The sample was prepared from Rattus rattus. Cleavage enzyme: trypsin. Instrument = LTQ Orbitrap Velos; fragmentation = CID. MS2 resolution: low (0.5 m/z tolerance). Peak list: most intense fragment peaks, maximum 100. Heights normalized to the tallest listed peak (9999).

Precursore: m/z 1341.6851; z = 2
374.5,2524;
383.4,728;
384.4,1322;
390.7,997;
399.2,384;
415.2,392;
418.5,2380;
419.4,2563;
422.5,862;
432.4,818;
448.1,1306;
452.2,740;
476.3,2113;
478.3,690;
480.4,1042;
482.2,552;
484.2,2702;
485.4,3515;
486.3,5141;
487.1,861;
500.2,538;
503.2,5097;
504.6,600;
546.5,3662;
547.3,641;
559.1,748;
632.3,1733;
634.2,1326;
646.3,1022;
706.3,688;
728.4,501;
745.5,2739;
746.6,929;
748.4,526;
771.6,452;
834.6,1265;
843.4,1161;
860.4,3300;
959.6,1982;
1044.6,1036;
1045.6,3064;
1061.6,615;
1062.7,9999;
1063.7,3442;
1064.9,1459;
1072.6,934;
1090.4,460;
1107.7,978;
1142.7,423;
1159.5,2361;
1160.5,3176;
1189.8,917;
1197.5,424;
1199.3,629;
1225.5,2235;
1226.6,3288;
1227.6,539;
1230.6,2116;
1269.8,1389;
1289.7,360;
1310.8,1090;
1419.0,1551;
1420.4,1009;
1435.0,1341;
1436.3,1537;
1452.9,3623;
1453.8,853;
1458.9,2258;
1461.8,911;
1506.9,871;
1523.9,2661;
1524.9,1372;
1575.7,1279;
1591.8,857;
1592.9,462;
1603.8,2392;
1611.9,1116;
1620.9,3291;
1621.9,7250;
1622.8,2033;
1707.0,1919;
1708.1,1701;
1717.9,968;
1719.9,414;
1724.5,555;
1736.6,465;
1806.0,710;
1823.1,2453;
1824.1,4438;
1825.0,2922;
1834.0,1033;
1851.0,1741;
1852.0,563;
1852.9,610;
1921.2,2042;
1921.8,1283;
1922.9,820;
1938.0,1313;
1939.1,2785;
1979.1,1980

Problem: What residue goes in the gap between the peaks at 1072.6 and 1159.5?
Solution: They sit 86.9 apart, and that matches serine (S) (residue mass 87.0).

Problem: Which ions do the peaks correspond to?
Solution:
y3 +AQR	374.5
y4 +E	503.2
y5 +E	632.3
y6 +I	745.5
y7 +D	860.4
y8 +V	959.6
y9 +L	1072.6
y10 +S	1159.5
y11 +A	1230.6
y14 +YIN	1620.9
y17 +END	1979.1
b1 +[+304.2054]-L	418.5
b2 +Q	546.5
b7	1062.7
b8 +Y	1225.5
b10 +IN	1452.9
b11 +A	1523.9
b14 +SLV	1823.1
b15 +D	1938.0
y4-H2O	485.4
y4-NH3	486.3
y6-NH3	728.4
y7-NH3	843.4
y10-NH3	1142.7
y14-NH3	1603.8
b7-H2O	1044.6
b7-NH3	1045.6
b11-NH3	1506.9
b13-NH3	1707.0
b14-NH3	1806.0
b15-NH3	1921.2
a9	1310.8
y4-NH3 13C	487.1
y6 13C	746.6
b7 13C	1063.7
b10 13C	1453.8
b11 13C	1524.9
b13-NH3 13C	1708.1

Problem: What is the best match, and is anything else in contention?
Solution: [+304.2054]-LQSAENDYINASLVDIEEAQR, 99%

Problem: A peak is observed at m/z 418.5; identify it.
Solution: It is b1 at m/z 418.5: the first residue (L), charge 1+.

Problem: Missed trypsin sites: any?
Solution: Missed cleavages: none.

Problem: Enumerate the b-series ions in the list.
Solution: b1, b2, b7, b8, b10, b11, b14 and b15.

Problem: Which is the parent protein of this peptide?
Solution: Tyrosine-protein phosphatase non-receptor type 2 (Ptpn2, P35233, Rattus norvegicus), residues 61 to 81.